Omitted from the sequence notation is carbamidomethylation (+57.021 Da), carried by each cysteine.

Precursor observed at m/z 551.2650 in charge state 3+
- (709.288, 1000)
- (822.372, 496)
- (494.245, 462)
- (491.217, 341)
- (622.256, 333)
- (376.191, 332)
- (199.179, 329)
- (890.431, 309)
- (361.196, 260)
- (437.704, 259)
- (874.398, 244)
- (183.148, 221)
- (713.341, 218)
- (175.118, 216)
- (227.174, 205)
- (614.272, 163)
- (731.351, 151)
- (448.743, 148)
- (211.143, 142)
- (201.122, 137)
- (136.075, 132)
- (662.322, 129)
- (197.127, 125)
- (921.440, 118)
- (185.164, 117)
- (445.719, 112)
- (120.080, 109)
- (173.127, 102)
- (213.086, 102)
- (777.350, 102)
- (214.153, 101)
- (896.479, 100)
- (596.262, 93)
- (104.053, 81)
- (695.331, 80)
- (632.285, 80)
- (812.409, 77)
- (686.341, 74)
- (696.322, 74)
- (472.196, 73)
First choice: QISDTSVVLSMDNSR (prob. 0.99)
Formula: C66H114N20O27S | Theoretical neutral mass: 1650.7883 Da | Backbone bonds with an ion: 8 of 14 | Stretches of unproven order: Q1-S6, N13-S14
Matched peaks: 104.05 immonium M, 173.13 int. IS-CO, 175.12 y_1, 201.12 int. IS, 214.15 a_2, 376.19 y_3, 491.22 y_4, 614.27 b_6-H2O, 622.26 y_5, 632.29 b_6, 709.29 y_6, 713.34 b_7-H2O, 731.35 b_7, 812.41 b_8-H2O, 822.37 y_7, 921.44 y_8

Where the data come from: The sample derives from Homo sapiens. Fragmentation mode: HCD.